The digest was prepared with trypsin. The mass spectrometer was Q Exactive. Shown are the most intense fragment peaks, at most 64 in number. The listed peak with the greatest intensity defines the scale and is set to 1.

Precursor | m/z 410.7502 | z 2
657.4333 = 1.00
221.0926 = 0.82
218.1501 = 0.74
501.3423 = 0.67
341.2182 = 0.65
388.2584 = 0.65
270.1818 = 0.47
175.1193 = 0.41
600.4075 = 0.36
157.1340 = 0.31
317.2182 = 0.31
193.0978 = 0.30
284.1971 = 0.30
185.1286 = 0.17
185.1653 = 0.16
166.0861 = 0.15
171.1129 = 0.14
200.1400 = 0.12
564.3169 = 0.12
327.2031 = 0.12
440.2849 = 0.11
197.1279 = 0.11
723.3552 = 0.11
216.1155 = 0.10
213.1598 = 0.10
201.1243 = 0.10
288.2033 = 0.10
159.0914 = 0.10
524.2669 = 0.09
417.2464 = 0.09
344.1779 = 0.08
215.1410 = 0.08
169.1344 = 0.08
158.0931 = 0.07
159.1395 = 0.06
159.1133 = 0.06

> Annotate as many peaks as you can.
[(218.1501, "y2 +AK"), (317.2182, "y3 +V"), (388.2584, "y4 +A"), (501.3423, "y5 +I"), (600.4075, "y6 +V"), (657.4333, "y7 +G"), (221.0926, "b2 +YG"), (200.1400, "y2-H2O"), (201.1243, "y2-NH3"), (193.0978, "a2"), (157.1340, "internal IA-CO"), (171.1129, "internal AV"), (185.1286, "internal IA"), (185.1653, "internal VI-CO"), (213.1598, "internal VI"), (270.1818, "internal GVI"), (284.1971, "internal VIA"), (341.2182, "internal GVIA")]

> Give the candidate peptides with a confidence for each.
{"YGVIAVAK": 0.99}